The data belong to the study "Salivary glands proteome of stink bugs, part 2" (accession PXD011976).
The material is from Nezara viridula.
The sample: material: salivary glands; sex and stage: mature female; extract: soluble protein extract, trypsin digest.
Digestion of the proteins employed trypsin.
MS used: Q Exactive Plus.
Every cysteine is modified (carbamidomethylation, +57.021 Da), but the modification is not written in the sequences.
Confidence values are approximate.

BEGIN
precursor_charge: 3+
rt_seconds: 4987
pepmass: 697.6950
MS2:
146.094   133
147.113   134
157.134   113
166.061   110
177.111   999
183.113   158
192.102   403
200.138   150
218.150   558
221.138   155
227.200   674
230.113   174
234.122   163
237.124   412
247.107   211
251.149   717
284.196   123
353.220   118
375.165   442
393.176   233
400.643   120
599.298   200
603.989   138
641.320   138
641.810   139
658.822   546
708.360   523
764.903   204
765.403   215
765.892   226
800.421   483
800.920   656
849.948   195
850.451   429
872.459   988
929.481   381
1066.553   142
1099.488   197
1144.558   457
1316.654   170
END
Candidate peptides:
* YTQVALVSYGHPQCGIVAK (prob. 0.99)
Chemical formula: C94H147N25O27S; Calculated monoisotopic mass: 2090.0619 Da
Interpreted peaks: 147.113 -> y1, 200.138 -> y2-H2O, 218.150 -> y2, 230.113 -> TQ internal, 237.124 -> a2, 247.107 -> b2-H2O, 284.196 -> VAL internal, 375.165 -> b3-H2O, 393.176 -> b3, 658.822 -> y12++, 708.360 -> y13++, 764.903 -> y14++, 765.403 -> y14++ isotope, 800.421 -> y15++, 800.920 -> y15++ isotope, 849.948 -> y16++, 872.459 -> y8, 1066.553 -> y10, 1316.654 -> b12